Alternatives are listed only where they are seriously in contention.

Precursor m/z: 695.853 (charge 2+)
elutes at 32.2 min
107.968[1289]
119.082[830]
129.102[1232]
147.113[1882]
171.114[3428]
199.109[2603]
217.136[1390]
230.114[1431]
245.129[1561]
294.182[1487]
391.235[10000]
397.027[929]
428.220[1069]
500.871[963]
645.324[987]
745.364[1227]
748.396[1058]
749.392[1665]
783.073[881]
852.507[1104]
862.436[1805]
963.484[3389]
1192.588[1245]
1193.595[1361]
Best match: TPTQTNGSNVPFK (prob. 0.99)
Mods: none
Elemental formula: C60H95N17O21
Matched intensity: 77%
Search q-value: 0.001
Species: Homo sapiens
Residues whose order the peaks leave open: T3-Q4, G7-V10
Interpreted peaks: 129.102 y1-H2O | 147.113 y1 | 171.114 a2 | 199.109 b2 | 230.114 int(TQ) | 245.129 int(PF) | 294.182 y2 | 391.235 y3 | 428.220 b4 | 645.324 y12^2 | 748.396 y7 | 862.436 y8 | 963.484 y9 | 1192.588 y11 | 1193.595 y11 iso1

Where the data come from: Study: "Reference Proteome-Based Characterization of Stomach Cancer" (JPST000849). Sample organism: Homo sapiens. Experimental condition: strain: MKN-74; material: cells; health: stomach cancer; fraction: fraction 7. The sample was digested using trypsin. How were the spectra acquired? On Q Exactive, using HCD.